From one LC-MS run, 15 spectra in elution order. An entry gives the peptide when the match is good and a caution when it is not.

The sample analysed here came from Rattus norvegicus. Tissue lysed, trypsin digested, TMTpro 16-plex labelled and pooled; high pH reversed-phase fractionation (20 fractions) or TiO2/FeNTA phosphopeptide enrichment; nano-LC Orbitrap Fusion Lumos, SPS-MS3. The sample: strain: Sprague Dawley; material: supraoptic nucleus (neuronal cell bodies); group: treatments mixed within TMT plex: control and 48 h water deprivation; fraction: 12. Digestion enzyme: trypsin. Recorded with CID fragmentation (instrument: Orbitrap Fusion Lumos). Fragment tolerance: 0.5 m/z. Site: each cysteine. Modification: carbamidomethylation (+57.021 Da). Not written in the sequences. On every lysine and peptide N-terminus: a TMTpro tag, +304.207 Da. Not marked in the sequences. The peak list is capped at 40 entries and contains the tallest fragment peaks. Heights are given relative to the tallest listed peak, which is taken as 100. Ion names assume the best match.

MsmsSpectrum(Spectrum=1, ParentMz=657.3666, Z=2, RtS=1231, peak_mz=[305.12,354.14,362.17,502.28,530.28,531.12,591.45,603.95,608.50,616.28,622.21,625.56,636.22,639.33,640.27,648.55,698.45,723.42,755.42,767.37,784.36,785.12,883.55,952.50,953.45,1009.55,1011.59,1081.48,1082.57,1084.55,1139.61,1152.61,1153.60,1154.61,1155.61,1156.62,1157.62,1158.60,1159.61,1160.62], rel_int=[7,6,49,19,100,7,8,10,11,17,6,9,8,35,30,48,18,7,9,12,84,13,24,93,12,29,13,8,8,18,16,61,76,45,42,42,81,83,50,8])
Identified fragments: y5 (616.28) | y7 +PA (784.36) | y9 +PA (952.50) | b1 +G (362.17) | b3 +PA (530.28) | b5 +PA (698.45) | b6 +G (755.42) | b7 +Q (883.55) | b8 +Q (1011.59) | b9 +Q (1139.61) | y7-NH3 (767.37) | a3 (502.28) | precursor-H2O++ (648.55) | b3 13C (531.12) | y9 13C (953.45)
Peptide call: GPAPAGQQQR
Confidence: near certain, 98%
Not ruled out: none in contention
Molecular formula: C49[13C]7H93N17[15N]2O17
Calculated mass: 1312.7172 Da
Matched intensity: 43%
Protein: Nucleolar protein 6 (Nol6, A0A0G2QC27)
Neutral mass: 1312.719 Da

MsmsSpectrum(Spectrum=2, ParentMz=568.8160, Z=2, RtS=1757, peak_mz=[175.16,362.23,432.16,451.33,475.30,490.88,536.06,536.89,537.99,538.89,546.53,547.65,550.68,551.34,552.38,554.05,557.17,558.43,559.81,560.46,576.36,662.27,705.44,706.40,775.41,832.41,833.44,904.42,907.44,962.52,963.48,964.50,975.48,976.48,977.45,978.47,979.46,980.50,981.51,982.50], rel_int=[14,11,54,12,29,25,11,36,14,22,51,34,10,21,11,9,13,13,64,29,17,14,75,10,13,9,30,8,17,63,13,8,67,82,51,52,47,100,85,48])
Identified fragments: y1 +R (175.16) | y3 +QE (432.16) | y5 +TE (662.27) | y6 +I (775.41) | b1 +G (362.23) | b2 +I (475.30) | b3 +T (576.36) | b4 +E (705.44) | b5 +Q (833.44) | b6 +E (962.52) | b3-H2O (558.43) | precursor-H2O++ (559.81) | b4 13C (706.40) | b6 13C (963.48)
Peptide call: GITEQER
Confidence: very likely, 90%
Not ruled out: none in contention
Molecular formula: C41[13C]7H82N12[15N]2O17
Calculated mass: 1135.6158 Da
Matched intensity: 33%
Neutral mass: 1135.617 Da

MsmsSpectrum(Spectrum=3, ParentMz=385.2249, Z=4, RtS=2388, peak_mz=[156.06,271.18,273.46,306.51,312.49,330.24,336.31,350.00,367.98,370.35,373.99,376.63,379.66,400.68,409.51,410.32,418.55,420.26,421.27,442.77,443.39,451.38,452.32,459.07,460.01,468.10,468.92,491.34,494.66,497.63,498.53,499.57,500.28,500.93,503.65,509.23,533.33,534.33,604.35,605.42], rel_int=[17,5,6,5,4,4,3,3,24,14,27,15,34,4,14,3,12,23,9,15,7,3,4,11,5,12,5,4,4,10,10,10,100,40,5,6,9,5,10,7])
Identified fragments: y6++ (350.00) | y7++ +H (418.55) | y8++ +V (468.10) | b1 +D (420.26) | b2 +L (533.33) | b3 +A (604.35) | y2-NH3 (271.18) | b1 13C (421.27)
Peptide call: DLAVHTAHTLR
Confidence: very likely, 85%
Not ruled out: none in contention
Molecular formula: C61[13C]7H113N19[15N]2O19
Calculated mass: 1536.8697 Da
Matched intensity: 16%
Protein: Alanyl-tRNA editing protein Aarsd1 (Aarsd1, Q5XI97)
Neutral mass: 1536.870 Da

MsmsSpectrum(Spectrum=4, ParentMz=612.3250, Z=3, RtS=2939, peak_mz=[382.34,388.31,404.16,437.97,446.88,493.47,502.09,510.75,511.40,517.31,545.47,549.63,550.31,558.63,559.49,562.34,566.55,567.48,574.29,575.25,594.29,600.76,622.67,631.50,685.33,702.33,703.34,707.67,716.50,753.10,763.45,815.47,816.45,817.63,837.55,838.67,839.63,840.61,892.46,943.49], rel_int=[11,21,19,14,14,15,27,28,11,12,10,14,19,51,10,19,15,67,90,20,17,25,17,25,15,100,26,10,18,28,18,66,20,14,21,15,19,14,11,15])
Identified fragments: none made
Peptide call: no peptide assigned
Neutral mass: 1833.953 Da

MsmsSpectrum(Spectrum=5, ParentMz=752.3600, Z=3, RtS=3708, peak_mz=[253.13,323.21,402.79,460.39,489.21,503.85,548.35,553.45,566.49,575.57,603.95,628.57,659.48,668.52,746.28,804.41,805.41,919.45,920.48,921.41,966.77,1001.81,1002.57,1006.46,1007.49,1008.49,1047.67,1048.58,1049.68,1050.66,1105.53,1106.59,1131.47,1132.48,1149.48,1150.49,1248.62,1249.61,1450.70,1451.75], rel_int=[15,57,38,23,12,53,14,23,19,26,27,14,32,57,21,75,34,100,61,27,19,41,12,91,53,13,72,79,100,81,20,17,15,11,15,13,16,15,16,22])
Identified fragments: none made
Peptide call: no peptide assigned
Neutral mass: 2254.058 Da

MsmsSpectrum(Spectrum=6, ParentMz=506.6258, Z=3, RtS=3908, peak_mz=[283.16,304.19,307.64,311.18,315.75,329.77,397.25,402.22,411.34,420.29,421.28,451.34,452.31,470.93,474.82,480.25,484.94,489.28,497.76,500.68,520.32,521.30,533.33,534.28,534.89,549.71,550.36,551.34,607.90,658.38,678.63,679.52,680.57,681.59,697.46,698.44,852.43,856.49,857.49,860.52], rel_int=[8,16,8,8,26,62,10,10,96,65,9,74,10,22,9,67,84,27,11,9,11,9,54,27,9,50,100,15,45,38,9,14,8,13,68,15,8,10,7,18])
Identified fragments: y1 +K (451.34) | y2 +V (550.36) | y3 +F (697.46) | y4 +Y (860.52) | y6++ +TH (549.71) | b1 +D (420.29) | b3 +TH (658.38) | b3++ (329.77) | b4++ +Y (411.34) | b5++ +F (484.94) | y2-NH3 (533.33) | b4-H2O++ (402.22) | precursor-H2O+++ (500.68) | b1 13C (421.28) | y1 13C (452.31) | y2 13C (551.34) | y3 13C (698.44)
Peptide call: DTHYFVK
Confidence: near certain, 99%
Not ruled out: none in contention
Molecular formula: C59[13C]14H110N12[15N]4O18
Calculated mass: 1516.8535 Da
Matched intensity: 67%
Neutral mass: 1516.856 Da

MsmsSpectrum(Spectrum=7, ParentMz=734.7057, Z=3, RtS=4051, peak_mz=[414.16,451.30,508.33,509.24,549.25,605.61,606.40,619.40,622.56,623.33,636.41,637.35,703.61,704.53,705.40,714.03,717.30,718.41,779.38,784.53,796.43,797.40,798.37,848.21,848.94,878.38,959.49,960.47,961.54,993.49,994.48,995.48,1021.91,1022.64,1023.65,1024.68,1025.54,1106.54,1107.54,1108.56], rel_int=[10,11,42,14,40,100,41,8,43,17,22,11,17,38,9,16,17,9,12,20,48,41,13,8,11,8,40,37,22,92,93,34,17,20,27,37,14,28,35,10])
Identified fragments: y1 +K (451.30) | y2 +G (508.33) | y3 +Q (636.41) | y4 +C (796.43) | y5 +Y (959.49) | y6++ +H (549.25) | y7++ +I (605.61) | b4 (779.38) | b5 +V (878.38) | b6 +D (993.49) | b7 +I (1106.54) | b8++ +H (622.56) | b11++ +YCQ (848.21) | y3-NH3 (619.40) | y2 13C (509.24) | y3 13C (637.35)
Peptide call: SEEEVDIHYCQGK
Confidence: near certain, 99%
Not ruled out: none in contention
Molecular formula: C82[13C]14H150N20[15N]4O32S
Calculated mass: 2201.0920 Da
Matched intensity: 47%
Protein: von Willebrand factor (Vwf, F1M957)
Neutral mass: 2201.095 Da

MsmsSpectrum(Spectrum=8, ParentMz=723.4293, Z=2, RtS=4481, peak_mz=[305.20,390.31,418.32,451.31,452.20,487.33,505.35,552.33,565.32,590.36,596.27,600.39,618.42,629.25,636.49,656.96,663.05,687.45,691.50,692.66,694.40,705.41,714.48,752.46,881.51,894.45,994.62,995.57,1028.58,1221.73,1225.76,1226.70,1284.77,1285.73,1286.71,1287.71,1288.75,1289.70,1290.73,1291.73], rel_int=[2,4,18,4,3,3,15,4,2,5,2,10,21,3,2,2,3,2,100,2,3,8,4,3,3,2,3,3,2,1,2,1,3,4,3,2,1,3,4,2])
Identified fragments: y1 +K (451.31) | y2 +T (552.33) | y4 +SL (752.46) | y5 +E (881.51) | y6 +I (994.62) | b1 +M[+15.9949] (452.20) | b2 +I (565.32) | b3 +E (694.40) | b5 +SL (894.45) | b6 +T (995.57) | precursor-H2O++ (714.48)
Peptide call: M[+15.9949]IESLTK
Confidence: likely, 75%
Not ruled out: none in contention
Neutral mass: 1444.844 Da

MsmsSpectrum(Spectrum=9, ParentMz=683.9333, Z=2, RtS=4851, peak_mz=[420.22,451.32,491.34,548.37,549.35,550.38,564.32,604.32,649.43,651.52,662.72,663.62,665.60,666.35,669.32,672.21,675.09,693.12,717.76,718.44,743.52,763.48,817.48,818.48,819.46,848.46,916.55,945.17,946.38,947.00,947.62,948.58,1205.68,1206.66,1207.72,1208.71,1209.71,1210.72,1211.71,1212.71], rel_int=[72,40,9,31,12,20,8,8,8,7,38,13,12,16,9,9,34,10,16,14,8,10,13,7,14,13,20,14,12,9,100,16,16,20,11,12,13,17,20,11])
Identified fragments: none made
Peptide call: not identified
Neutral mass: 1365.852 Da

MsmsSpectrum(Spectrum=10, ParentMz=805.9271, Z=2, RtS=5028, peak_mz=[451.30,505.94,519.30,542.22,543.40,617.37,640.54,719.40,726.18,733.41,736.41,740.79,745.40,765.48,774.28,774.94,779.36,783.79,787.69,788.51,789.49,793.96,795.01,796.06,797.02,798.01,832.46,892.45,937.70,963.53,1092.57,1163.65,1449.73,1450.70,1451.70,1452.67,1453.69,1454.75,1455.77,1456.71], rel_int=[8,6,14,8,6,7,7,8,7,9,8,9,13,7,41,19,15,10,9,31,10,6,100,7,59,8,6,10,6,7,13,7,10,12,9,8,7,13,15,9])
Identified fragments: none made
Peptide call: no confident match
Neutral mass: 1609.840 Da

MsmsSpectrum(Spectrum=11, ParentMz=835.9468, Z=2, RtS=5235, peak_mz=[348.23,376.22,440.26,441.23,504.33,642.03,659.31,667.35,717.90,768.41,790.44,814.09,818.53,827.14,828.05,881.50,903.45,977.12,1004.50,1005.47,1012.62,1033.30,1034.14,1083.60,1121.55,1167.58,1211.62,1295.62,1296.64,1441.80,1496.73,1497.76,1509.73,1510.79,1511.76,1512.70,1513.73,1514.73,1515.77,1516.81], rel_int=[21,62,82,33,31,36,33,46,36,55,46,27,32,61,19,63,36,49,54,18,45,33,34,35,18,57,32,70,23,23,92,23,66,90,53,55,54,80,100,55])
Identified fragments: y6 (659.31) | y7 +M (790.44) | y8 +L (903.45) | y9 +T (1004.50) | y10 +Y (1167.58) | y11 +Q (1295.62) | b1 +A (376.22) | b2 +Q (504.33) | b3 +Y (667.35) | b4 +T (768.41) | b5 +L (881.50) | b6 +M (1012.62) | b7 +A (1083.60) | b8 +Q (1211.62) | b11 +AVD (1496.73) | a1 (348.23) | precursor-H2O++ (827.14) | y9 13C (1005.47) | y11 13C (1296.64) | b11 13C (1497.76)
Peptide call: AQYTLMAQAVDR
Confidence: near certain, 99%
Not ruled out: none in contention
Molecular formula: C66[13C]7H120N18[15N]2O22S
Calculated mass: 1669.8782 Da
Matched intensity: 48%
Protein: Cadherin 11 (Cdh11, F1MAH6)
Neutral mass: 1669.879 Da

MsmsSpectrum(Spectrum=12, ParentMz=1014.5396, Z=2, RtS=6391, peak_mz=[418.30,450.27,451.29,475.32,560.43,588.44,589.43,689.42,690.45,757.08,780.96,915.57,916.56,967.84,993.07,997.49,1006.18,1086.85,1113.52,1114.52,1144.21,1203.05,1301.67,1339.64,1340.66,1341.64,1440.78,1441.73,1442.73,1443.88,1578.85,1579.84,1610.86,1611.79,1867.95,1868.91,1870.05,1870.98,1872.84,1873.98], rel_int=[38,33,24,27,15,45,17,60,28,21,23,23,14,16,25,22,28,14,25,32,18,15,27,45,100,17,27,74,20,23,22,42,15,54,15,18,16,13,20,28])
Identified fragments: y3 +QFR (450.27) | y9 (1113.52) | y11 +PE (1339.64) | y12 +T (1440.78) | y14 +GI (1610.86) | b1 +L (418.30) | b2 +G (475.32) | b3 +I (588.44) | b4 +T (689.42) | b6 +PE (915.57) | b12 (1578.85) | a3 (560.43) | b3 13C (589.43) | b4 13C (690.45) | b6 13C (916.56)
Peptide call: LGITPEGQSYLDQFR
Confidence: very likely, 90%
Not ruled out: none in contention
Molecular formula: C85[13C]7H143N21[15N]2O28
Calculated mass: 2027.0648 Da
Matched intensity: 38%
Protein: WASH complex subunit 4 (Washc4, A0ABK0LHS6)
Neutral mass: 2027.065 Da

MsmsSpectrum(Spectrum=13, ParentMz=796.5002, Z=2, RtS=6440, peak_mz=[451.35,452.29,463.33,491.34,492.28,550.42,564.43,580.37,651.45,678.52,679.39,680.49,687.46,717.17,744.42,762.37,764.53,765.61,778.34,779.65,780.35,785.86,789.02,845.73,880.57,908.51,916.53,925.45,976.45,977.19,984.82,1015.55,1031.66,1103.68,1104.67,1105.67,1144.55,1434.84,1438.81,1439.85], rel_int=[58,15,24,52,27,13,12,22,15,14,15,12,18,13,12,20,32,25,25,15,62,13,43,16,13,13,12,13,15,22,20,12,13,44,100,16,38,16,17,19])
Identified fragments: none made
Peptide call: none found
Neutral mass: 1590.986 Da

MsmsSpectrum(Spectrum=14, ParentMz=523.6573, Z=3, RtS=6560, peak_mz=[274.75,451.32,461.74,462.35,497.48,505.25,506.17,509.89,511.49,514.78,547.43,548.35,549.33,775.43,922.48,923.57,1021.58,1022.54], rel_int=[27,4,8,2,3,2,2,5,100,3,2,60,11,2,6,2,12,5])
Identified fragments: y1 +K (451.32) | y2 +P (548.35) | y2++ (274.75) | b2 +EL (547.43) | b4 +LD (775.43) | b5 +F (922.48) | b5++ (461.74) | b6 +V (1021.58) | b6++ (511.49) | y2 13C (549.33) | b5 13C (923.57)
Peptide call: ELLDFVPK
Confidence: near certain, 99%
Not ruled out: none in contention
Molecular formula: C62[13C]14H123N11[15N]4O19
Calculated mass: 1567.9471 Da
Matched intensity: 91%
Protein: Ankyrin 1 (Ank1, A0A8I5ZJ94)
Neutral mass: 1567.950 Da

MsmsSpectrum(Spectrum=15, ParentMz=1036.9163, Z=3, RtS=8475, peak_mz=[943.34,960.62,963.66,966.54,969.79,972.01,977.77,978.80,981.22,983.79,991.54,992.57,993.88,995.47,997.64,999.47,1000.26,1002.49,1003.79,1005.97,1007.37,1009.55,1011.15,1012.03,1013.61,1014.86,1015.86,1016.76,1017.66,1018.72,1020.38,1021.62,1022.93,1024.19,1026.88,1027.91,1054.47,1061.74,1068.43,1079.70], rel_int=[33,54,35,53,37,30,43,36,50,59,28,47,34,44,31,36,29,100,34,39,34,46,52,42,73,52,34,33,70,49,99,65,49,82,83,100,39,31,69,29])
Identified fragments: none made
Peptide call: unidentified
Neutral mass: 3107.727 Da